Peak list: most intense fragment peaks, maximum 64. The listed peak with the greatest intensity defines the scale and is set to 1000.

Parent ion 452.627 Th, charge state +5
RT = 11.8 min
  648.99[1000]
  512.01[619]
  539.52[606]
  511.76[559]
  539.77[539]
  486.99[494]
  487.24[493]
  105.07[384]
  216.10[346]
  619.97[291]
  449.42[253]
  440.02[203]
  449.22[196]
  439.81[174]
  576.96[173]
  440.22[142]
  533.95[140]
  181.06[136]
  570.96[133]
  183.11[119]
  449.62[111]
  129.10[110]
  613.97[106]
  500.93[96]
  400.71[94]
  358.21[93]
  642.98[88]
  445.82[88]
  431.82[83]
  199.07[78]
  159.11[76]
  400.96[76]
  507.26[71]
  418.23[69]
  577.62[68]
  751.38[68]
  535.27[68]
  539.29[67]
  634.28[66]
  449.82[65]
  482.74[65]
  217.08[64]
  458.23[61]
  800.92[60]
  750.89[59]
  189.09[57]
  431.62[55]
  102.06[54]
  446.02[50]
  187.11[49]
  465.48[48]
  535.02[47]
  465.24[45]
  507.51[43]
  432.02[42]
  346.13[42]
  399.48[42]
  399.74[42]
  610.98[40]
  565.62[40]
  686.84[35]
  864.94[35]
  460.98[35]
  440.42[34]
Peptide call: SQVSEEVKTRHSEKSQRED
Certainty: 0.90
Chemical formula: C90H151N31O37; Theoretical neutral mass: 2258.0887 Da; Intensity explained: 32%; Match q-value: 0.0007; Source protein: Secretogranin-1 (CHGB, P05060); Protein positions: 146-164; Observed mass: 2258.099 Da; Order not shown by the fragments: S1-Q2, T9-K14, S15-D19
Assigned peaks:
* 634.28 = y5+
* 686.84 = y11++
* 458.23 = y11+++
* 750.89 = y12++
* 500.93 = y12+++
* 533.95 = y13+++
* 864.94 = y14++
* 576.96 = y14+++
* 619.97 = y15+++
* 648.99 = y16+++
* 216.10 = b2+
* 199.07 = b2-NH3+
* 449.22 = precursor-NH3^5
* 346.13 = internal-SEE
* 102.06 = imm. E
* 449.42 = precursor-NH3^5 13C
* 449.62 = precursor-NH3^5 13C2
* 449.82 = precursor-NH3^5 13C3
* 751.38 = y12++ 13C

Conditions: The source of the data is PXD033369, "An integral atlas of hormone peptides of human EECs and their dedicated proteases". The material is from Homo sapiens. Lysates: urea lysis, methanol/chloroform peptide extraction; supernatants acidified. Reduction/alkylation, Oasis HLB SPE. Nano-LC C18 (Poroshell 50 cm), 95 min gradient, Orbitrap Exploris 480 DDA, stepped HCD. Conditions of this sample: genotype: wild type. Protease treatment was omitted before the peptides were measured. Instrument of acquisition: Orbitrap Exploris 480.